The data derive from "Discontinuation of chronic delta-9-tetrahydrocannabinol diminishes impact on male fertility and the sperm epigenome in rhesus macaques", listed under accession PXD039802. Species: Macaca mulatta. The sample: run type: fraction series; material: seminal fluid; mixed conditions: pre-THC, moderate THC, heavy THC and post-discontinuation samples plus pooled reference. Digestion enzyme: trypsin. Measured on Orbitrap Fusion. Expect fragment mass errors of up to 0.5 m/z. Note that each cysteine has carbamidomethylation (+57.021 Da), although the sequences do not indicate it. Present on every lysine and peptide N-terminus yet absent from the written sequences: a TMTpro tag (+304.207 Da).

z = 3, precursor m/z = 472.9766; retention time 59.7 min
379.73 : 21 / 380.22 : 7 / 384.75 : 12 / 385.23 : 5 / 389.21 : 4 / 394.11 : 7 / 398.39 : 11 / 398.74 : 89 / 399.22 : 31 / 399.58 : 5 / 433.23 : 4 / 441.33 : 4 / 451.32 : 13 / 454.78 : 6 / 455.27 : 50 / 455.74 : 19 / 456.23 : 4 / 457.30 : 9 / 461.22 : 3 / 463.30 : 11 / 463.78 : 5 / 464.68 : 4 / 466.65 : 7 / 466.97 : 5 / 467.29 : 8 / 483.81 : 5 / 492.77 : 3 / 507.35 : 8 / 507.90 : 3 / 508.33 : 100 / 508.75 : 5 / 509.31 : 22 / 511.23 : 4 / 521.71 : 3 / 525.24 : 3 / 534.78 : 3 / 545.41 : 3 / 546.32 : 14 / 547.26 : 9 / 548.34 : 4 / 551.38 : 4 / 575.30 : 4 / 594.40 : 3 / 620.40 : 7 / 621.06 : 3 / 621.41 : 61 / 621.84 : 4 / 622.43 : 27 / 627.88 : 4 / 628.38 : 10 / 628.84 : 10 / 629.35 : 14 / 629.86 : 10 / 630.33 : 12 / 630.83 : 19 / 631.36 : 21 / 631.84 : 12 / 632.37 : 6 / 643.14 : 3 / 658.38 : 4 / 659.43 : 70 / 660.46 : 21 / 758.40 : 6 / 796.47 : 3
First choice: QILHLGK - 99%
Modifications: only the fixed ones | Precursor mass error: -2.1 ppm | Cleavages seen: 6 of 6 | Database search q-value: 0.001 | Precursor neutral mass: 1415.908 Da
Interpreted peaks:
y4^2: 379.73
b4^2: 398.74
b1: 433.23
y1: 451.32
b5^2: 455.27
y6^2: 492.77
y2: 508.33
b2: 546.32
y3: 621.41
a3: 631.36
b3: 659.43
b3 iso1: 660.46
y4: 758.40
b4: 796.47